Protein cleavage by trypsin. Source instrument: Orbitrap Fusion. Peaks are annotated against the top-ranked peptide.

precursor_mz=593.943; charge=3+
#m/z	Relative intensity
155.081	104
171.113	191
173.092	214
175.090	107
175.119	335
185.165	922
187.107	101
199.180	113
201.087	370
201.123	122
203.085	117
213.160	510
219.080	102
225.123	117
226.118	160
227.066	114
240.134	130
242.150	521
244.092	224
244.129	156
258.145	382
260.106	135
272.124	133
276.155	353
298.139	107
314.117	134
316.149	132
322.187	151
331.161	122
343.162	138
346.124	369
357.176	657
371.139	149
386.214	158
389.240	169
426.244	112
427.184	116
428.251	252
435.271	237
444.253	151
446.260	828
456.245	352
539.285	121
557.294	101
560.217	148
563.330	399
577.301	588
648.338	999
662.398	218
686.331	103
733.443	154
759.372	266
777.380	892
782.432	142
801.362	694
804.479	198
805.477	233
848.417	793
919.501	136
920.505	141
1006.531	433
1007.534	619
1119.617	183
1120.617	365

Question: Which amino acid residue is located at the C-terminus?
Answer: Lysine, symbol K.

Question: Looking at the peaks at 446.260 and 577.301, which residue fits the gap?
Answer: With a residue mass of 131.040, methionine (M) matches the gap of 131.041.

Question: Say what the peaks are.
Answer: y2 +EK (276.155), y3 +L (389.240), y4 +G (446.260), y5 +M (577.301), y6 +A (648.338), y7 +E (777.380), y8 +A (848.417), b2 +IQ (242.150), b3 +D (357.176), b4 +V (456.245), b5 +T (557.294), b6 +E (686.331), b7 +D (801.362), y2-18 (258.145), y4-18 (428.251), y7-18 (759.372), b2-17 (225.123), b5-18 (539.285), GL internal (171.113), AE-28 internal (173.092), MA-28 internal (175.090), AE internal (201.087), VT internal (201.123), MA internal (203.085), QD internal (244.092), AMG internal (260.106), AEA internal (272.124), DVT-18 internal (298.139), DVT internal (316.149), QDV internal (343.162), TED internal (346.124)

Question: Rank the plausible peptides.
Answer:
- IQDVTEDMAEAMGLEK (0.99)

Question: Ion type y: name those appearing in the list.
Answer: y2, y3, y4, y5, y6, y7 and y8.

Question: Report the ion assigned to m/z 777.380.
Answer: What appears at m/z 777.380 is y7, namely the last 7 residues (EAMGLEK), charge 1+.

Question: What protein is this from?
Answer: Probable periplasmic serine endoprotease DegP-like (SPO1333, Q5LTS9, Ruegeria pomeroyi), residues 275 to 290.